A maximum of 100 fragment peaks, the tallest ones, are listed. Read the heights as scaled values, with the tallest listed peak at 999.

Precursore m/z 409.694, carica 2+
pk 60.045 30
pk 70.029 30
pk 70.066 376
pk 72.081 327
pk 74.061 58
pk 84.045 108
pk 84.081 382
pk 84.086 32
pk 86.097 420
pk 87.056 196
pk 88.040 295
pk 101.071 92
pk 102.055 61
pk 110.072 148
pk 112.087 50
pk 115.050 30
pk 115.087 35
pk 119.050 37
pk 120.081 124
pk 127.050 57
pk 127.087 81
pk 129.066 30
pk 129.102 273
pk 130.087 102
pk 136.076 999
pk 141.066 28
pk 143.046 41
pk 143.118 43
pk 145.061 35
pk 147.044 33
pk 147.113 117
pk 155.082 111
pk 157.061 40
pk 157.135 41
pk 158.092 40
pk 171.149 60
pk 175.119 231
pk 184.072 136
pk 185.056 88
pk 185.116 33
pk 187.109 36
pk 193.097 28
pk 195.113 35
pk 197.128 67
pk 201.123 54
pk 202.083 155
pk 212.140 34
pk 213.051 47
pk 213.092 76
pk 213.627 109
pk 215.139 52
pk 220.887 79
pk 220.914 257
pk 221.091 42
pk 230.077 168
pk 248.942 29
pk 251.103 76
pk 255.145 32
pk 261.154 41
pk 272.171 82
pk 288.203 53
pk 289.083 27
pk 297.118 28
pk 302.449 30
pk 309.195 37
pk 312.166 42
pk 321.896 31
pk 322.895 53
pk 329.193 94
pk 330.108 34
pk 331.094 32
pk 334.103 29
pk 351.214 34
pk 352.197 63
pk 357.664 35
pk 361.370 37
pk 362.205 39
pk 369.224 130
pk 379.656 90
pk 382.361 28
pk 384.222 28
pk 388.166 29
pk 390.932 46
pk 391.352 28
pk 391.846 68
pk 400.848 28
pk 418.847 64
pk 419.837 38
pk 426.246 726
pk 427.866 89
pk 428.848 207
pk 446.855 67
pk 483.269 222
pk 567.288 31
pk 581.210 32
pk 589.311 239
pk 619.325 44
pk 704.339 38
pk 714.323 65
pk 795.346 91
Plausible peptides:
  NDYGPPR (0.99)
Molecular formula: C35H51N11O12; Calculated monoisotopic mass: 817.3719 Da; Intensity explained: 40%; Bonds covered: 6 of 6; Protein: Serine/arginine (SR)-type shuttling mRNA binding protein NPL3 (NPL3, Q01560); Residues: 371-377; Species: Saccharomyces cerevisiae; Observed mass: 817.373 Da; Order taken from the database: none
Peak labels: 70.07 -> imm P, 87.06 -> a1, 88.04 -> imm D, 112.09 -> imm R-NH3, 136.08 -> imm Y, 158.09 -> y1-NH3, 175.12 -> y1, 202.08 -> a2, 213.05 -> b2-NH3, 213.63 -> y4^2+, 230.08 -> b2, 255.15 -> y2-NH3, 272.17 -> y2, 351.21 -> y3-H2O, 352.20 -> y3-NH3, 369.22 -> y3, 426.25 -> y4, 589.31 -> y5, 704.34 -> y6

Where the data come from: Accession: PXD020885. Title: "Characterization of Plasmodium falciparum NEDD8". Organism(s): Saccharomyces cerevisiae. Recorded for this sample: strain: BY4741; material: anti-HA immunoprecipitate of cell lysate; genotype: rub1 deletion expressing HA-tagged P. falciparum NEDD8; treatment: anti-HA immunoprecipitation; medium: YPD; extract: in-gel tryptic digest. Proteins were digested with trypsin. Note that the data were acquired on Q Exactive HF with HCD fragmentation.